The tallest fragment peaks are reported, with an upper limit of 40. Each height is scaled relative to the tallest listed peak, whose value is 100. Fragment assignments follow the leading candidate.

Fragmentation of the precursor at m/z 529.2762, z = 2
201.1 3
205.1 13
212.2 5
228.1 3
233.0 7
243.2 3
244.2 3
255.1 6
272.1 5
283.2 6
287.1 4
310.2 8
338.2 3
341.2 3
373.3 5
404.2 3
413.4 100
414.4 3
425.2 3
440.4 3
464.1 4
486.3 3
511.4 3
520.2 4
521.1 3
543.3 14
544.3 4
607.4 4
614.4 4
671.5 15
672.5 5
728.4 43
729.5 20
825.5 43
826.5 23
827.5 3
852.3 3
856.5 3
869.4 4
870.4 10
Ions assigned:
373.3 y3
486.3 y4
543.3 y5
614.4 y6
671.5 y7
728.4 y8
825.5 y9
413.4 y9 2+
233.0 b2
255.1 y2-NH3
205.1 a2
672.5 y7 M+1
729.5 y8 M+1
826.5 y9 M+1
Interpretation: MTPGGAGLTPR [99%]
Formula: C44H76N14O14S
Theoretical neutral mass: 1056.5386 Da
Precursor mass error: -0.7 ppm
Bonds covered: 7 of 10
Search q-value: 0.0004
Neutral mass: 1056.538 Da
Termini: one end was not made by the enzyme
Residues whose order the peaks leave open: M1-T2, T9-R11

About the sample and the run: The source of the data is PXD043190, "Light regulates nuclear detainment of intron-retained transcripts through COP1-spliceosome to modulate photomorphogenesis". The material is from Arabidopsis thaliana. Experimental condition: genotype: DCS6 overexpression (YFP tag); treatment: immunoprecipitation bait DCS6 (YFP tag). The proteins underwent trypsin digestion. Spectra were recorded on Orbitrap Fusion using HCD fragmentation. Fragment masses are of low resolution, good to about 0.5 m/z.